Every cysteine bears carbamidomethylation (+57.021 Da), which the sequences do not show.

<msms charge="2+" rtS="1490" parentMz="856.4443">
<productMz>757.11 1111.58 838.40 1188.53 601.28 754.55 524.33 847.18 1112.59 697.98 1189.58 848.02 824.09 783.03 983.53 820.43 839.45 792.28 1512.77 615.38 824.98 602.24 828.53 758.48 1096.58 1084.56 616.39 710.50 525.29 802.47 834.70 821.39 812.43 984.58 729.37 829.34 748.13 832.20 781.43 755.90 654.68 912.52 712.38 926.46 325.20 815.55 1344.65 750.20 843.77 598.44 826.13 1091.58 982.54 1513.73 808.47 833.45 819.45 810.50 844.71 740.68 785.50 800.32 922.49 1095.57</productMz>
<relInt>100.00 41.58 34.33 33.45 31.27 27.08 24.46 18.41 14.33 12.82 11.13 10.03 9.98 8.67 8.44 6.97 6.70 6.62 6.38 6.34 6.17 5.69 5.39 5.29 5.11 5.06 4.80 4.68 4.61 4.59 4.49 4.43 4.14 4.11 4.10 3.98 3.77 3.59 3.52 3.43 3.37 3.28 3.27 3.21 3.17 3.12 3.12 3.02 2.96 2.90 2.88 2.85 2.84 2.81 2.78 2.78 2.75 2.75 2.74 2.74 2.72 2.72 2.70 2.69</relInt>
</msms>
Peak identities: 601.28 = y6+; 729.37 = y7+; 800.32 = y8+; 1091.58 = y11+; 1188.53 = y12+; 1344.65 = y13+; 1512.77 = y15+; 757.11 = y15++; 524.33 = b5+; 815.55 = b8+; 912.52 = b9+; 983.53 = b10+; 1111.58 = b11+; 697.98 = b14++; 754.55 = b15++; 783.03 = b16++; 712.38 = y7-NH3+; 847.18 = parent-H2O++; 525.29 = b5+ iso1; 602.24 = y6+ iso1; 984.58 = b10+ iso1; 1112.59 = b11+ iso1; 1189.58 = y12+ iso1; 1513.73 = y15+ iso1
Leading candidate: AQPARPPPPAQPGEIGE
Est. probability: 99%
PTMs: none
Intensity explained: 65%
Bonds covered: 11 of 16
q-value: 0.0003
Order taken from the database: A1-Q2, P3-A4, P12-E14

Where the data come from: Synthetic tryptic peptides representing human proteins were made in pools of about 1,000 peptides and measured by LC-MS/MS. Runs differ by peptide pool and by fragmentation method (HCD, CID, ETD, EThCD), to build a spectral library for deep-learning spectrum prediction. Experimental condition: run type: standard; material: synthetic tryptic peptide pool. Spectra were acquired by CID fragmentation; the instrument was Orbitrap Fusion ETD. The fragment scans are low resolution (about ±0.5 m/z). Material: synthetic peptides.